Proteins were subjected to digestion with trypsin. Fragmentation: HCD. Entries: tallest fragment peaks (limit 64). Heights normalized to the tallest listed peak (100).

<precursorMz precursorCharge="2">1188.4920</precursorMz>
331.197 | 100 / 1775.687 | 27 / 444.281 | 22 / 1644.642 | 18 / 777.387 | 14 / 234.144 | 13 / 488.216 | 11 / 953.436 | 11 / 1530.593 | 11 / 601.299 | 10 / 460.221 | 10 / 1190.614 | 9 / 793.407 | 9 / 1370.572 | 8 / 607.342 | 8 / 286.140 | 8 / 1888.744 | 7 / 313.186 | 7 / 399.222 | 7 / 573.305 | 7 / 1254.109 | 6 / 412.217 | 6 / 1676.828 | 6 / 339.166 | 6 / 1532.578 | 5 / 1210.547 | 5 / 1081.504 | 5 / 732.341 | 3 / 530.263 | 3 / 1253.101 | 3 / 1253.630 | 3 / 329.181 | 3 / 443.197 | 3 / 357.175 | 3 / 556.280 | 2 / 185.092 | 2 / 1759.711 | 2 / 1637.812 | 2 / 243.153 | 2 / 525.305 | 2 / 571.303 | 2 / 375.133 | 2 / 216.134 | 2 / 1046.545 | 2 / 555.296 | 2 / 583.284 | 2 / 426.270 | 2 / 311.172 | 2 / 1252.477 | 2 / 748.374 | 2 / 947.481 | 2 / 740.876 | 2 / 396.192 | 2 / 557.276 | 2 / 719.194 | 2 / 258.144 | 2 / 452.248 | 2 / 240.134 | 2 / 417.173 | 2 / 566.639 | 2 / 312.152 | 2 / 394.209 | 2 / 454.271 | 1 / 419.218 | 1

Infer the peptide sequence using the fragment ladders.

The precursor has m/z 1188.4920 and charge 2+, which gives a neutral mass of 2374.969 Da.

y series | from C-terminus | start H2O + H+ (19.018):
y2 234.144: +215.126 = tentatively K + S, order unknown
y3 331.197: +97.053 = P
y4 444.281: +113.084 = L/I
y5 607.342: +163.061 = Y
y ion 793.407: +186.065 = tentatively W, or A + D, or E + G, order unknown
y ion 953.436: +160.029 = C(+57.02)
y ion 1081.504: +128.068 = Q
y ion 1210.547: +129.043 = E
y ion 1370.572: +160.025 = C(+57.02)
y ion 1530.593: +160.021 = C(+57.02)
y ion 1644.642: +114.049 = N
y ion 1775.687: +131.045 = M
End of the y ladder to MH+: 600.29 = a gap, not read here

For the b series, read from the N-terminus and start from a proton (1.007):
b ion 375.133: +374.126 = a gap, not read here
b ion 488.216: +113.083 = L/I
b ion 601.299: +113.083 = L/I
b ion 732.341: +131.042 = M

These singly charged ions give only part of the sequence: <gap 374.126>LLMNC[Carbamidomethyl]C[Carbamidomethyl]EQC[Carbamidomethyl]<gap 186.065>YLP<gap 215.126>. Each L may be isoleucine.

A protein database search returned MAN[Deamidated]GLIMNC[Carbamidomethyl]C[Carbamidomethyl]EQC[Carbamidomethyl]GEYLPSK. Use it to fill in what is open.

374.126 Da is MAN[Deamidated]G, whose residues add up to 374.126.
186.065 Da is GE, whose residues add up to 186.064.
215.126 Da is SK, whose residues add up to 215.127.
Whole peptide: calculated 2374.972 Da, measured 2374.969.

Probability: 0.99
Interpreted peaks: y2 +SK = 234.144; y3 +P = 331.197; y4 +L = 444.281; y5 +Y = 607.342; y7 +GE = 793.407; y8 +C[Carbamidomethyl] = 953.436; y9 +Q = 1081.504; y10 +E = 1210.547; y11 +C[Carbamidomethyl] = 1370.572; y12 +C[Carbamidomethyl] = 1530.593; y13 +N = 1644.642; y14 +M = 1775.687; y15 +I = 1888.744; b4 = 375.133; b5 +L = 488.216; b6 +I = 601.299; b7 +M = 732.341; y2-H2O = 216.134; y3-H2O = 313.186; y4-H2O = 426.270; b6-H2O = 583.284; a5 = 460.221; a6 = 573.305; internal PS = 185.092; internal N[Deamidated]GL = 286.140; internal AN[Deamidated]GL = 357.175; internal N[Deamidated]GLI = 399.222